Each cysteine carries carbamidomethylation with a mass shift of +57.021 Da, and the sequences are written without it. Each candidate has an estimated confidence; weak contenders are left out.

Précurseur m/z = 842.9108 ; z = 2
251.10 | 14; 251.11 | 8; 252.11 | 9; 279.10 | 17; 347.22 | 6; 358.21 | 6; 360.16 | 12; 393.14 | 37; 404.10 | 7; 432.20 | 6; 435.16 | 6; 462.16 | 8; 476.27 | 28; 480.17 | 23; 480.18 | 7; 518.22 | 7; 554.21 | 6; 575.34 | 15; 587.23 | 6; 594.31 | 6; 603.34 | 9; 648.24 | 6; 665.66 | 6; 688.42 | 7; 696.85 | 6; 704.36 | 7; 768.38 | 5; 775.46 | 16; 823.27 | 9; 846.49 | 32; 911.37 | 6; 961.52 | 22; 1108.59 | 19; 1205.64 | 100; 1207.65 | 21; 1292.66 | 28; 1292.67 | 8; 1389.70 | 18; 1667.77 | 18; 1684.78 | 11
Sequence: DYNSPFDASIVESLK - confident, 99%
Modified residues: none
Molecular formula: C75H113N17O27
Calculated mass: 1683.7992 Da
Precursor mass error: +4.7 ppm
Matched intensity: 67%
Observed mass: 1683.807 Da
Residues the ladder does not order: D1-Y2, S13-K15
Interpreted peaks: y3 at 347.22; y4 at 476.27; y5 at 575.34; y6 at 688.42; y7 at 775.46; y8 at 846.49; y9 at 961.52; y10 at 1108.59; y11 at 1205.64; y12 at 1292.67; b2 at 279.10; b3 at 393.14; b4 at 480.17; y11-H2O++ at 594.31; y13-NH3 at 1389.70; b4-H2O at 462.16; a2 at 251.10; int(PFD) at 360.16; int(PFDAS) at 518.22

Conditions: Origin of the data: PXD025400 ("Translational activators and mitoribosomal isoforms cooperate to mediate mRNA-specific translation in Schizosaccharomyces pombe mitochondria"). Species: Schizosaccharomyces pombe 927. Sample conditions: material: mitochondria; extract: anti-cMyc immunoprecipitate. Peptides were produced with trypsin as the protease. Instrument of acquisition: timsTOF Pro.